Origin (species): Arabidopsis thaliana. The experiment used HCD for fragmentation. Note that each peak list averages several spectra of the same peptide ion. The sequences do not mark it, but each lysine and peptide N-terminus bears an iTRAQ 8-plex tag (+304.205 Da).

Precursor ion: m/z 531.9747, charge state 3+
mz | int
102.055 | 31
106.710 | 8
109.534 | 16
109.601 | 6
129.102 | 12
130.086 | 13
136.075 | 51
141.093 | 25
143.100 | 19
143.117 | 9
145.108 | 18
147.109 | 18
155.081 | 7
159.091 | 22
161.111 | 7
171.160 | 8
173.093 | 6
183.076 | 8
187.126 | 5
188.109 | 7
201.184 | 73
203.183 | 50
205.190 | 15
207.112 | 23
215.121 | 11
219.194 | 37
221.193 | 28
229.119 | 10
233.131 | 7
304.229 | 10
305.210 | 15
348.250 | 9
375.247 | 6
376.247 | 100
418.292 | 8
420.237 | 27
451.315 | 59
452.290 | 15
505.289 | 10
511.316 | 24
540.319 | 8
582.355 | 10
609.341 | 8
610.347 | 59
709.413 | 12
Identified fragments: 451.315 -> y1+ +K, 376.247 -> b1+ +A, 610.347 -> b3+ +YA, 709.413 -> b4+ +V, 348.250 -> a1+, 511.316 -> a2+, 582.355 -> a3+, 102.055 -> imm E, 136.075 -> imm Y, 305.210 -> intact tag
Rank 1: AYAVEASFK
Conf.: 0.99
Next best: -
Share of listed intensity explained: 40%; Cleavages seen: 4 of 8; Source protein: Thylakoid lumenal 17.4 kDa protein, chloroplastic (TL17, P81760)